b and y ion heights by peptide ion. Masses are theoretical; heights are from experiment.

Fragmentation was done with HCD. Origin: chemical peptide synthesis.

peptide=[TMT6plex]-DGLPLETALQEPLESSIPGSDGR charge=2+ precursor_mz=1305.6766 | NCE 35
515.303   100 = b3 / 232.140   67 = y2 / 588.274   67 = y6 / 402.219   51 = b2 / 345.197   33 = b1 / 1214.601   30 = y12 / 854.482   23 = b6 / 875.422   18 = y9
725.440   16 = b5 / 1026.567   16 = b8 / 955.530   12 = b7 / 1396.752   12 = b11 / 1139.651   11 = b9 / 1267.710   9 = b10 / 1343.644   9 = y13 / 612.355   8 = b4
701.358   8 = y7 / 788.390   6 = y8 / 175.119   5 = y1 / 1004.464   5 = y10 / 1471.702   5 = y14 / 491.221   4 = y5 / 1584.786   4 = y15 / 347.167   3 = y3
1655.823   3 = y16 / 1756.871   3 = y17 / 434.199   2 = y4 / 1117.548   1 = y11 / 1735.932   1 = b14

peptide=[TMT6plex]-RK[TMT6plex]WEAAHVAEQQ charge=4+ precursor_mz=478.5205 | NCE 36
446.600   100 = b7^3 / 669.396   40 = b7^2 / 600.866   33 = b6^2 / 479.622   16 = b8^3 / 147.076   14 = y1 / 503.301   14 = b9^3 / 400.913   11 = b6^3 / 546.316   7 = b10^3
565.348   6 = b5^2 / 529.829   3 = b4^2 / 718.930   3 = b8^2 / 589.002   2 = b11^3 / 754.449   2 = b9^2 / 818.970   2 = b10^2 / 353.555   1 = b4^3 / 377.234   1 = b5^3

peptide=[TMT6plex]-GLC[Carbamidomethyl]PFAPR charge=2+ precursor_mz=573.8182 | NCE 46
560.306   100 = b3 / 175.119   53 = y1 / 400.276   45 = b2 / 287.192   30 = b1 / 272.172   25 = y2 / 587.330   19 = y5 / 804.428   14 = b5 / 343.209   10 = y3
747.361   6 = y6 / 657.359   4 = b4 / 374.184   3 = y6^2 / 490.277   3 = y4 / 860.445   3 = y7

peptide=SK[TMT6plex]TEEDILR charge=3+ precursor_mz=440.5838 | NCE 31
445.297   100 = b2 / 645.357   73 = y5 / 516.314   32 = y4 / 401.287   28 = y3 / 546.345   24 = b3 / 774.399   24 = y6 / 175.119   23 = y1 / 288.203   18 = y2
875.447   11 = y7 / 273.676   3 = b3^2 / 616.856   3 = y8^2 / 675.387   3 = b4

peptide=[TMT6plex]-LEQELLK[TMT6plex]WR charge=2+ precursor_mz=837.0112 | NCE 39
343.254   100 = b1 / 472.297   94 = b2 / 175.119   87 = y1 / 729.398   74 = b4 / 656.916   63 = b7^2 / 842.482   59 = b5 / 1201.725   45 = y7 / 1330.768   40 = y8
944.624   39 = y5 / 600.355   38 = b3 / 955.566   34 = b6 / 361.198   28 = y2 / 718.456   28 = y3 / 749.955   26 = b8^2 / 831.540   26 = y4 / 1498.903   26 = b8
601.366   24 = y7^2 / 1073.667   20 = y6 / 472.816   10 = y5^2 / 537.337   8 = y6^2